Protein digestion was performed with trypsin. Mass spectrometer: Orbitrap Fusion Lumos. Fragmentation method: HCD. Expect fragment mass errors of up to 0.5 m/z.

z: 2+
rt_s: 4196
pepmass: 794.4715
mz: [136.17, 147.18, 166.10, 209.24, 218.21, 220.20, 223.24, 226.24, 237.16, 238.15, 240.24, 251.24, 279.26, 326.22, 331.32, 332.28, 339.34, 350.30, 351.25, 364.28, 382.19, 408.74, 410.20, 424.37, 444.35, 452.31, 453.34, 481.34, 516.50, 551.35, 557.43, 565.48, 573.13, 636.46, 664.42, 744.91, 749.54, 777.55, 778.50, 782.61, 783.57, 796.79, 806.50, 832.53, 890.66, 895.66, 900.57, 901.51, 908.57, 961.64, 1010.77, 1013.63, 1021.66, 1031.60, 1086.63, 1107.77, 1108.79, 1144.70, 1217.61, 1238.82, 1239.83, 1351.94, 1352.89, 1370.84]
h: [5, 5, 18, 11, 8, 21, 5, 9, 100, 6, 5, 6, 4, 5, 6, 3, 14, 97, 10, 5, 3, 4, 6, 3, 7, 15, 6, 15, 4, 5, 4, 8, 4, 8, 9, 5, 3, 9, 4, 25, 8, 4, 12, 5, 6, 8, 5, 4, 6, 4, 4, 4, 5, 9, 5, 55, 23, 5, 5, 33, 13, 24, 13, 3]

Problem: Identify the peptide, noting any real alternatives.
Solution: VHIMPDIPQIILAK
P(correct): 99%

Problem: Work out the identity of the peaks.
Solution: y(1) at 147.18 | a(2) at 209.24 | y(2) at 218.21 | b(2)-NH3 at 220.20 | b(2) at 237.16 | y(3) at 331.32 | b(3) at 350.30 | b(3) iso1 at 351.25 | y(4) at 444.35 | b(8) 2+ at 452.31 | b(4) at 481.34 | y(5) at 557.43 | y(7) at 782.61 | y(7) iso1 at 783.57 | b(7) at 806.50 | y(8) at 895.66 | y(9) at 1010.77 | b(9)-H2O at 1013.63 | b(9) at 1031.60 | y(10) at 1107.77 | y(10) iso1 at 1108.79 | b(10) at 1144.70 | y(11) at 1238.82 | y(11) iso1 at 1239.83 | y(12) at 1351.94 | b(12) at 1370.84